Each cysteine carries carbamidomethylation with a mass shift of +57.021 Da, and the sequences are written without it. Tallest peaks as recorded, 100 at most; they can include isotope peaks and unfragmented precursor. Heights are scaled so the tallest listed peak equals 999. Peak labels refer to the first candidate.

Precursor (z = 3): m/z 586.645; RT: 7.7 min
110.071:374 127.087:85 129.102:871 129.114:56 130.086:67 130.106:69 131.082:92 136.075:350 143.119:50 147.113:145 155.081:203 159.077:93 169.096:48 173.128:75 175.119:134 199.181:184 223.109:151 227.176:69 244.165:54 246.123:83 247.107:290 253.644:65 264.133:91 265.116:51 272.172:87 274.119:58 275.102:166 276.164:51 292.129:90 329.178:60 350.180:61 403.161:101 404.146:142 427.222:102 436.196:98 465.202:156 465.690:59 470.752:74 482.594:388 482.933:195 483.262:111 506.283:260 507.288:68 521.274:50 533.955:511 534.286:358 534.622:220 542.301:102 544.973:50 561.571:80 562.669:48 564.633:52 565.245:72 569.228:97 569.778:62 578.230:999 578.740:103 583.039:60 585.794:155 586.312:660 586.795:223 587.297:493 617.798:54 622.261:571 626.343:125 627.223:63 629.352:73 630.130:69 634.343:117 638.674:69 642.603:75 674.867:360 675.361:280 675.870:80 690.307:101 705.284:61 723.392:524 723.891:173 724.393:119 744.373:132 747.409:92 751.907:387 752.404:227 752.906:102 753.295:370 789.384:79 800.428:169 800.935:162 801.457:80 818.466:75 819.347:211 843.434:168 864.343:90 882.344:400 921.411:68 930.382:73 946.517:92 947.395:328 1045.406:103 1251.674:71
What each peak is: y1 175.12 | y2 272.17 | y4 506.28 | y4^2 253.64 | y5 634.34 | y7 818.47 | y9 946.52 | y10^2 542.30 | y12 1251.67 | y12^2 626.34 | y13^2 674.87 | y14^2 723.39 | y15^2 751.91 | y16^2 800.43 | y16^3 533.96 | b2 159.08 | a2 131.08 | immonium H 110.07 | immonium R 129.11 | y4 M+1 507.29 | y16^3 M+1 534.29 | y16^3 M+2 534.62 | y14^2 M+1 723.89 | y14^2 M+2 724.39 | y15^2 M+1 752.40 | y15^2 M+2 752.91 | y16^2 M+1 800.94
Match: GTPGPPPAHGAALQPHPR
Assignment confidence: 0.99
PTMs: none
Elemental formula: C78H120N26O21
Calculated monoisotopic mass: 1756.9121 Da
Matched intensity: 30%
From protein: Thyroid receptor-interacting protein 6 (TRIP6, Q15654)
Residues: 26-43
Measured neutral mass: 1756.913 Da

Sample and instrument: Organism(s): Homo sapiens. 293FT/293T cells expressing JOSD2-HA or JOSD2-SBP (or vector); NP40/RIPA lysis; HA-bead or streptavidin pull-down; on-bead trypsin digestion; LC-MS/MS on a Q Exactive Plus. Recorded for this sample: material: cell lysate affinity pull-down. Digestion was done with trypsin. Precursors were fragmented using HCD; instrument: Q Exactive Plus.